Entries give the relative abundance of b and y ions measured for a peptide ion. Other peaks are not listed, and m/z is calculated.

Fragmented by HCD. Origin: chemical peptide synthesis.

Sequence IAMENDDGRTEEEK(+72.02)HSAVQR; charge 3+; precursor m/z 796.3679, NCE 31
{175.119, 30%} <y1>;
{185.128, 95%} <b2>;
{303.178, 9%} <y2>;
{316.169, 17%} <b3>;
{349.191, 26%} <y6^2+>;
{402.246, 8%} <y3>;
{445.212, 10%} <b4>;
{449.249, 15%} <y7^2+>;
{473.283, 16%} <y4>;
{513.770, 5%} <y8^2+>;
{559.254, 2%} <b5>;
{560.315, 53%} <y5>;
{578.291, 5%} <y9^2+>;
{616.764, 5%} <b11^2+>;
{681.286, 2%} <b12^2+>;
{693.336, 6%} <y11^2+>;
{697.374, 36%} <y6>;
{799.898, 35%} <y13^2+>;
{846.330, 2%} <b8>;
{857.411, 32%} <y14^2+>;
{897.490, 9%} <y7>;
{914.394, 2%} <b15^2+>;
{914.925, 31%} <y15^2+>;
{957.910, 4%} <b16^2+>;
{971.946, 67%} <y16^2+>;
{993.429, 4%} <b17^2+>;
{1026.533, 12%} <y8>;
{1036.467, 78%} <y17^2+>;
{1042.963, 6%} <b18^2+>;
{1101.988, 100%} <y18^2+>;
{1103.479, 22%} <b10>;
{1106.992, 1%} <b19^2+>;
{1137.506, 72%} <y19^2+>;
{1155.575, 1%} <y9>;
{1232.521, 2%} <b11>;
{1361.564, 4%} <b12>;
{1385.666, 3%} <y11>;
{1490.606, 9%} <b13>;
{1690.722, 3%} <b14>

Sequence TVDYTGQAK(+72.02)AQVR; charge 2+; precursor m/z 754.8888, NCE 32
{175.119, 67%} <y1>;
{201.123, 79%} <b2>;
{274.187, 17%} <y2>;
{316.150, 100%} <b3>;
{402.246, 11%} <y3>;
{473.283, 14%} <y4>;
{479.214, 5%} <b4>;
{580.261, 2%} <b5>;
{618.299, 2%} <b11^2+>;
{637.283, 9%} <b6>;
{673.399, 24%} <y5>;
{744.436, 47%} <y6>;
{836.378, 3%} <b8>;
{872.495, 11%} <y7>;
{929.516, 81%} <y8>;
{1030.564, 70%} <y9>;
{1193.627, 14%} <y10>;
{1308.654, 54%} <y11>

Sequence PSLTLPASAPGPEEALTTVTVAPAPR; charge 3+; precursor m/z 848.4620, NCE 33
{175.119, 23%} <y1>;
{185.092, 13%} <b2>;
{256.153, 2%} <y5^2+>;
{272.172, 9%} <y2>;
{298.176, 15%} <b3>;
{399.224, 23%} <b4>;
{440.262, 61%} <y4>;
{506.793, 2%} <y10^2+>;
{511.299, 61%} <y5>;
{512.308, 51%} <b5>;
{609.361, 3%} <b6>;
{610.367, 37%} <y6>;
{680.398, 4%} <b7>;
{711.415, 100%} <y7>;
{767.430, 9%} <b8>;
{810.483, 35%} <y8>;
{838.467, 25%} <b9>;
{853.460, 6%} <y17^2+>;
{911.531, 40%} <y9>;
{992.541, 6%} <b11>;
{1012.579, 54%} <y10>;
{1125.663, 14%} <y11>;
{1196.700, 10%} <y12>;
{1218.636, 3%} <b13>;
{1325.742, 5%} <y13>;
{1347.679, 4%} <b14>;
{1418.716, 10%} <b15>

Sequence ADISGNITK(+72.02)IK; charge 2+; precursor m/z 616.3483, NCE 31
{147.113, 21%} <y1>;
{187.071, 16%} <b2>;
{260.197, 12%} <y2>;
{300.155, 12%} <b3>;
{387.187, 17%} <b4>;
{444.209, 2%} <b5>;
{460.313, 9%} <y3>;
{558.252, 3%} <b6>;
{561.361, 36%} <y4>;
{671.336, 3%} <b7>;
{674.445, 17%} <y5>;
{772.384, 1%} <b8>;
{788.488, 9%} <y6>;
{845.509, 47%} <y7>;
{932.541, 100%} <y8>;
{1045.625, 9%} <y9>;
{1085.584, 1%} <b10>;
{1160.652, 1%} <y10>

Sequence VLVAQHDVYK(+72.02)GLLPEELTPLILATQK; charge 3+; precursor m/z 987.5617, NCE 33
{147.113, 5%} <y1>;
{213.160, 16%} <b2>;
{275.171, 5%} <y2>;
{312.228, 5%} <b3>;
{376.219, 16%} <y3>;
{382.208, 1%} <b7^2+>;
{383.265, 3%} <b4>;
{442.284, 4%} <y8^2+>;
{447.256, 19%} <y4>;
{511.324, 3%} <b5>;
{560.340, 27%} <y5>;
{613.332, 12%} <b10^2+>;
{641.843, 30%} <b11^2+>;
{648.383, 10%} <b6>;
{673.424, 15%} <y6>;
{698.385, 2%} <b12^2+>;
{726.919, 15%} <y13^2+>;
{763.410, 31%} <b7>;
{783.461, 4%} <y14^2+>;
{786.508, 3%} <y7>;
{862.478, 51%} <b8>;
{883.561, 100%} <y8>;
{984.609, 43%} <y9>;
{1025.542, 47%} <b9>;
{1097.693, 19%} <y10>;
{1225.658, 31%} <b10>;
{1226.735, 13%} <y11>;
{1282.679, 85%} <b11>;
{1289.710, 1%} <y22^2+>;
{1355.778, 10%} <y12>;
{1395.763, 52%} <b12>;
{1452.831, 96%} <y13>;
{1508.847, 37%} <b13>;
{1565.915, 5%} <y14>

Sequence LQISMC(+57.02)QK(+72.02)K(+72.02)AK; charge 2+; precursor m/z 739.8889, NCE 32
{147.113, 10%} <y1>;
{218.150, 8%} <y2>;
{242.150, 100%} <b2>;
{355.234, 8%} <b3>;
{373.724, 1%} <y5^2+>;
{418.266, 12%} <y3>;
{442.266, 2%} <b4>;
{453.739, 3%} <y6^2+>;
{573.307, 1%} <b5>;
{618.382, 12%} <y4>;
{666.836, 1%} <b10^2+>;
{746.441, 6%} <y5>;
{861.396, 1%} <b7>;
{1061.512, 1%} <b8>;
{1237.628, 1%} <y9>;
{1261.628, 1%} <b9>

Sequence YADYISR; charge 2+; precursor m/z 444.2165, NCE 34
{175.119, 12%} <y1>;
{235.108, 12%} <b2>;
{327.166, 2%} <y5^2+>;
{350.135, 1%} <b3>;
{375.235, 100%} <y3>;
{653.325, 59%} <y5>;
{724.362, 55%} <y6>